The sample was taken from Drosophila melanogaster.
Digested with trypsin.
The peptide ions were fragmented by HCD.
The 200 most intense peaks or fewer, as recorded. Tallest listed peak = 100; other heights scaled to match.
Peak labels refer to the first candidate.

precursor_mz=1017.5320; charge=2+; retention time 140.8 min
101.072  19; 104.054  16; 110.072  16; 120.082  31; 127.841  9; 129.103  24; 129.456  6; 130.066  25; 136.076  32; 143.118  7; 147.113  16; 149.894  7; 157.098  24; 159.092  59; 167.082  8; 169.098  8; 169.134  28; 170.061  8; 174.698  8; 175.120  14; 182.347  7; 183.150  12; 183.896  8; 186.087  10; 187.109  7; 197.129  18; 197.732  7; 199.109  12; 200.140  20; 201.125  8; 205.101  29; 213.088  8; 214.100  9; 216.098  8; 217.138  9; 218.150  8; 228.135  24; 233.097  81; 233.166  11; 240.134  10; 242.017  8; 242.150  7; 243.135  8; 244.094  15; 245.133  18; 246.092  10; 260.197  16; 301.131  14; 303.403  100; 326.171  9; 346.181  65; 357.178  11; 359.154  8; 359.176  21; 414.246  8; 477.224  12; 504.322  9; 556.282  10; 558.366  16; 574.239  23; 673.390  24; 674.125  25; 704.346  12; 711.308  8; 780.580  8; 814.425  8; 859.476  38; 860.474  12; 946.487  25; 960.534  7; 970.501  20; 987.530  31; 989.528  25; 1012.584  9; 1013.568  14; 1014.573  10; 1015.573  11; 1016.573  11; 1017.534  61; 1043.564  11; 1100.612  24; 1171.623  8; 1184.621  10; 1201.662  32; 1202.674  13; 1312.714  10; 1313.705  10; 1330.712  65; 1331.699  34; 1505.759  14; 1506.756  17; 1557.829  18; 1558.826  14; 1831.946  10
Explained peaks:
147.11 → y1
260.20 → y2
558.37 → y5
673.39 → y6
859.48 → y7
987.53 → y8
1100.61 → y9
1201.66 → y10
1330.71 → y11
1557.83 → y13
233.10 → b2
346.18 → b3
477.22 → b4
704.35 → b6
129.10 → y1-H2O
970.50 → y8-NH3
1184.62 → y10-NH3
1312.71 → y11-H2O
574.24 → b5-NH3
205.10 → a2
1017.53 → precursor++
357.18 → int. NIE
359.18 → int. LMN
101.07 → imm Q
104.05 → imm M
159.09 → imm W
860.47 → y7 13C
1202.67 → y10 13C
1558.83 → y13 13C
Likeliest peptide: TMLMNIETLQWDANLLK
Confidence in the match: 99%
Competing matches: -
Modified residues: none
Chemical formula: C90H148N22O27S2
Monoisotopic mass: 2033.0326 Da
Share of listed intensity explained: 46%
Bond coverage: 12 of 16
Organism: Drosophila melanogaster
Neutral mass: 2033.049 Da